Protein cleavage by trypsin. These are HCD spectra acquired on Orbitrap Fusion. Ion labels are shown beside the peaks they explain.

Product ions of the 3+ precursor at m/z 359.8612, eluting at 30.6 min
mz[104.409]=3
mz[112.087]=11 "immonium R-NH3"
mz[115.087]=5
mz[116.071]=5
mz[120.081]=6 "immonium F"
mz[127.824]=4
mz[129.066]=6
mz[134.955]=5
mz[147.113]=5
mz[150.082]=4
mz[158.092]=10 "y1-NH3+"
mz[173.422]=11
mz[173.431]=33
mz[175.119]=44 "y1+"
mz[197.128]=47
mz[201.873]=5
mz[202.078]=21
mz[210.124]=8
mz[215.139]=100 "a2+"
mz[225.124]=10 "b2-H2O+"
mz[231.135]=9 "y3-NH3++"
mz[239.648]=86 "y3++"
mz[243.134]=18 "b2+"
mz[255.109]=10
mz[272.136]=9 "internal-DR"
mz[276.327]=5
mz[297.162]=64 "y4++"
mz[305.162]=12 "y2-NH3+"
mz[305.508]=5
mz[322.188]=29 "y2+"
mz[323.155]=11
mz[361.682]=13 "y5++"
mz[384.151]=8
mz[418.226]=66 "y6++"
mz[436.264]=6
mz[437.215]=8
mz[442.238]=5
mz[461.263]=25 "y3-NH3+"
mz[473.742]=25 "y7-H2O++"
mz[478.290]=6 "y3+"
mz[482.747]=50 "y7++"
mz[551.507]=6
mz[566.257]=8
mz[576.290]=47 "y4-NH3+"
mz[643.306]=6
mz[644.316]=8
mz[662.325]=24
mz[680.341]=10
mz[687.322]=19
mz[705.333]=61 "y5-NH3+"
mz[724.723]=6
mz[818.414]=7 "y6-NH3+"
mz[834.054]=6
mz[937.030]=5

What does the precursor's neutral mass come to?
With 1.00728 as the proton mass, (m/z − 1.00728) × 3 = 1076.562 Da.

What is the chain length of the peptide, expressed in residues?
The peptide has 8 residues.

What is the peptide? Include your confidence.
IELEDRFR
Match confidence: 99%